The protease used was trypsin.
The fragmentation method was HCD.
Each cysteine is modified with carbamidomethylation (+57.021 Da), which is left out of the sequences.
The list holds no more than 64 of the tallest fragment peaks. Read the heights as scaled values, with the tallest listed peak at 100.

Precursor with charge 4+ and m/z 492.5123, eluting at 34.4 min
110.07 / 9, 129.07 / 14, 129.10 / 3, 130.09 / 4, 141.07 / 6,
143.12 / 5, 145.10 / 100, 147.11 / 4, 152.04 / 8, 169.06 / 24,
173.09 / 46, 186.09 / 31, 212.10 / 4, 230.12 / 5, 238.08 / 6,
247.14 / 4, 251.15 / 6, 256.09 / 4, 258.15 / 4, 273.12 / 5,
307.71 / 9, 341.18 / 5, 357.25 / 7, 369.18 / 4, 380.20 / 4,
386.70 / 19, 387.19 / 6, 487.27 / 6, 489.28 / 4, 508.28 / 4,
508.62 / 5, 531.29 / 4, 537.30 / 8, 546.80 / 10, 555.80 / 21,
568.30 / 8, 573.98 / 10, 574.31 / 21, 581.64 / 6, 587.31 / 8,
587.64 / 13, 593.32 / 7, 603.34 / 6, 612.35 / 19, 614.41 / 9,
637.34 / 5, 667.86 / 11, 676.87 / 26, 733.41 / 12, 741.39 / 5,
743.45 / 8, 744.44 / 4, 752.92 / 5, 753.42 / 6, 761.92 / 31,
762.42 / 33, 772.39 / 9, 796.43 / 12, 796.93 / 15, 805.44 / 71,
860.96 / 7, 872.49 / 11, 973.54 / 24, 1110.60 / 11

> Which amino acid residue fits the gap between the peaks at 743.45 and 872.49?
The spacing of 129.04 matches glutamate (E), whose residue mass is 129.04.

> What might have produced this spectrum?
TAGQSGLELHTEETRPLK (prob. 99%)

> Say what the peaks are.
  110.07 imm(H)
  129.07 internal AG
  129.10 y1-H2O
  130.09 y1-NH3
  145.10 a2
  147.11 y1
  173.09 b2
  186.09 internal GQ
  212.10 b3-H2O
  230.12 b3
  251.15 internal LH
  258.15 internal SGL
  273.12 internal GQS
  307.71 y5++
  357.25 y3
  380.20 internal ELH
  387.19 internal SGLE
  487.27 y8++
  489.28 y12+++
  508.28 y13+++
  508.62 y13+++ 13C
  537.30 y14+++
  546.80 y9-H2O++
  555.80 y9++
  603.34 y10-H2O++
  612.35 y10++
  614.41 y5
  667.86 y11-H2O++
  676.87 y11++
  733.41 y12++
  743.45 y6
  752.92 y13-H2O++
  753.42 y13-H2O++ 13C
  761.92 y13++
  762.42 y13++ 13C
  796.43 y14-H2O++
  796.93 y14-NH3++
  805.44 y14++
  860.96 y15-NH3++
  872.49 y7
  973.54 y8
  1110.60 y9

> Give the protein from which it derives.
Zinc finger and SCAN domain-containing protein 20 (ZSCAN20, P17040), residues 135 to 152.